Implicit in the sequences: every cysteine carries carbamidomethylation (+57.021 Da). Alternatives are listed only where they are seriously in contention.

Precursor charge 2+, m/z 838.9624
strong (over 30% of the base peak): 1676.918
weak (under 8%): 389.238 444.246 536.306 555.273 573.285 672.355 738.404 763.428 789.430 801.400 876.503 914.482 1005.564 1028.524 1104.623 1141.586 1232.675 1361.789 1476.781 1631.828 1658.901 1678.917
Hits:
1) VTDKEVQ[Deamidated]INIFEIK | high
Modifications: deamidation on Q7
Calculated monoisotopic mass: 1675.9033 Da
Error: +4.2 ppm
Share of listed intensity explained: 92%
Bond coverage: 11 of 13
Species: Flavobacterium johnsoniae
Precursor neutral mass: 1675.910 Da
Order not fixed by the main ion series: E12-K14
Annotated peaks: 389.24 y3, 444.25 b4, 536.31 y4, 555.27 b5-H2O, 573.29 b5, 672.36 b6, 763.43 y6, 789.43 y13++, 801.40 b7, 876.50 y7, 914.48 b8, 1005.56 y8, 1028.52 b9, 1104.62 y9, 1361.79 y11, 1476.78 y12, 1676.92 prec

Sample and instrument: The material is from Flavobacterium johnsoniae. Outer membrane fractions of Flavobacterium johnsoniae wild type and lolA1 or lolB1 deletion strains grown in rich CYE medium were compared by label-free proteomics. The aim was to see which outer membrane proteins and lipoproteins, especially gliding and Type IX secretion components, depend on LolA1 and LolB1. The sample was digested using trypsin. Spectra from timsTOF Pro.